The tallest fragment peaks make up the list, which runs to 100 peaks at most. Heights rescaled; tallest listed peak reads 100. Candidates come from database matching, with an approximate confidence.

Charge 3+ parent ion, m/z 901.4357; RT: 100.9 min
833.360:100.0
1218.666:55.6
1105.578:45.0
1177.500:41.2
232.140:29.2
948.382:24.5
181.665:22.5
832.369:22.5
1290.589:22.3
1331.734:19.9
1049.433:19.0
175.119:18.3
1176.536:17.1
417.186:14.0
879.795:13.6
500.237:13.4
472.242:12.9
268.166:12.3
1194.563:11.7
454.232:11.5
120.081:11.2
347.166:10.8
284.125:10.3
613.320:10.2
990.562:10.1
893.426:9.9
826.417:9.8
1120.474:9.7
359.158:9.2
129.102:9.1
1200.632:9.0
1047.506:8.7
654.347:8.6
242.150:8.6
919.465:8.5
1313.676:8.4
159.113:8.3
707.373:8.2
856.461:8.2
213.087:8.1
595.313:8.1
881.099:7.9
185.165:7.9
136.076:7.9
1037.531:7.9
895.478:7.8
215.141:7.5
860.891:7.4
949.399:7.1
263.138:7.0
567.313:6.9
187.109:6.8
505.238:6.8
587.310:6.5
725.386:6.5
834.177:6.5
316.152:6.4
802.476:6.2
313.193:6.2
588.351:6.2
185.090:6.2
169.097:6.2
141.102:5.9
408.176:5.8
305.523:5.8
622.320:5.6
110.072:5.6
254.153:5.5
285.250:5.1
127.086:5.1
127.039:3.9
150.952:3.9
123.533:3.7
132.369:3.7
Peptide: SVETTLQGLTDPAVLGATDPAC[+57.0215]SAN[+0.9840]GR, probability 98%
Modified residues: carbamidomethylation on C22 and deamidation on N25
Theoretical neutral mass: 2701.2865 Da
Precursor error: -0.5 ppm
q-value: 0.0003
Protein match: Probable uroporphyrin-III C-methyltransferase HemD (Uroporphyrinogen III methylase) (Urogen III methylase) (SUMT) (Urogen III methylase) (UROM) (hemD, Q6MX34)
Observed mass: 2701.285 Da
Order not fixed by the main ion series: S1-V2, T4-A13, P20-C22, S23-A24
Fragment annotation: 159.113 [a2] | 169.097 [b2-18] | 175.119 [y1] | 187.109 [b2] | 232.140 [y2] | 242.150 [int(LGA)] | 268.166 [int(PAV)] | 284.125 [int(DPA)] | 316.152 [b3] | 347.166 [y3] | 408.176 [y8-18^2+] | 417.186 [y8^2+] | 500.237 [b5-18] | 505.238 [y5] | 613.320 [b6-18] | 833.360 [y8] | 948.382 [y9] | 1049.433 [y10] | 1120.474 [y11] | 1177.500 [y12] | 1290.589 [y13] | 1313.676 [b13]

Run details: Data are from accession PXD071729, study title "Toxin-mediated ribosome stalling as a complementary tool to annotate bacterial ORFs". The sample analysed here came from Mycobacterium tuberculosis H37Rv. Proteolytic enzyme: trypsin. Spectra from Orbitrap Eclipse.